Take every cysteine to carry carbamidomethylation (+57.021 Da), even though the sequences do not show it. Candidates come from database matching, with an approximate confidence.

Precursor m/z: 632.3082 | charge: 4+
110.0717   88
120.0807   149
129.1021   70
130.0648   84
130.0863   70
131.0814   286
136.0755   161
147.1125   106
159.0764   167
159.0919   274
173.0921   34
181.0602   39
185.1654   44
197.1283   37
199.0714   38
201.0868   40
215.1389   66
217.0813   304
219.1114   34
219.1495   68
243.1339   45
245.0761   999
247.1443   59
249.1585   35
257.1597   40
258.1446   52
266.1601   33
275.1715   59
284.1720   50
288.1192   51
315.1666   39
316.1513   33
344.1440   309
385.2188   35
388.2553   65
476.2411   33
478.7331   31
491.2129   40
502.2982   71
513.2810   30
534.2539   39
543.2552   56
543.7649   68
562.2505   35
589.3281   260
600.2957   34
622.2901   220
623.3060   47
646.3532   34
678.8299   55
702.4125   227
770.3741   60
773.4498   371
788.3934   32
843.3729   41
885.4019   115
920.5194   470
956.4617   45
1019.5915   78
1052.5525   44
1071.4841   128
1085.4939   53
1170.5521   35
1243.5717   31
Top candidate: SAELLHHYYEIVWDEQQTHK 80%; SAELLHHYYELVWDEQQTHK 20%
The I/L forms fit the peaks equally well.
Neutral mass: 2525.204 Da
Assignments for the leading candidate:
147.1125: y1 +K
284.1720: y2 +H
385.2188: y3 +T
513.2810: y4 +Q
770.3741: y6 +EQ
885.4019: y7 +D
1071.4841: y8 +W
1170.5521: y9 +V
159.0764: b2 +SA
288.1192: b3 +E
788.3934: b7
476.2411: b8(2+) +Y
1243.5717: b10 +YE
622.2901: b10(2+)
678.8299: b11(2+) +I
129.1021: y1-H2O
130.0863: y1-NH3
266.1601: y2-H2O
131.0814: a2
110.0717: H immonium
136.0755: Y immonium
159.0919: W immonium

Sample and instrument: The proteins had been digested by trypsin. Instrument: Q Exactive, HCD.